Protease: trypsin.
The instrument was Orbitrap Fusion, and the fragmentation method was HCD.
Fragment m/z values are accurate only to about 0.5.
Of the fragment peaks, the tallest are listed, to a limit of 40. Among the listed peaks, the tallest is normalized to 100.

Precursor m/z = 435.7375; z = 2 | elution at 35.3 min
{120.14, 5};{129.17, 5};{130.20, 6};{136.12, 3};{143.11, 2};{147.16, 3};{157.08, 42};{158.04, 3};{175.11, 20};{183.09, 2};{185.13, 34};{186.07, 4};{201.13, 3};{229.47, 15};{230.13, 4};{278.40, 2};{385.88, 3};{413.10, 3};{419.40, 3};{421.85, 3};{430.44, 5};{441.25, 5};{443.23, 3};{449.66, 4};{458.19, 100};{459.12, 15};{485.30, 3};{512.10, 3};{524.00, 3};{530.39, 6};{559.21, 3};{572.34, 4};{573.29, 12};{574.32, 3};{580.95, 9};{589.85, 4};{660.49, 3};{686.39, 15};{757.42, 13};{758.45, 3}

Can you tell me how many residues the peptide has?
Peptide length = 8 residues.

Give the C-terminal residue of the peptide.
R, that is, arginine.

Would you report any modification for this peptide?
Modifications to report: none.

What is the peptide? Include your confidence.
IALDPADR (confident)

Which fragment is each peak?
157.08 = a2 or y1-H2O, 175.11 = y1, 185.13 = b2, 229.47 = y4^2+, 413.10 = b4, 441.25 = y4-NH3, 458.19 = y4, 459.12 = y4 isotope, 573.29 = y5, 574.32 = y5 isotope, 686.39 = y6, 757.42 = y7, 758.45 = y7 isotope

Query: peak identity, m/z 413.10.
The annotation at m/z 413.10 is b4, which stands for the first 4 residues (IALD), charge 1+.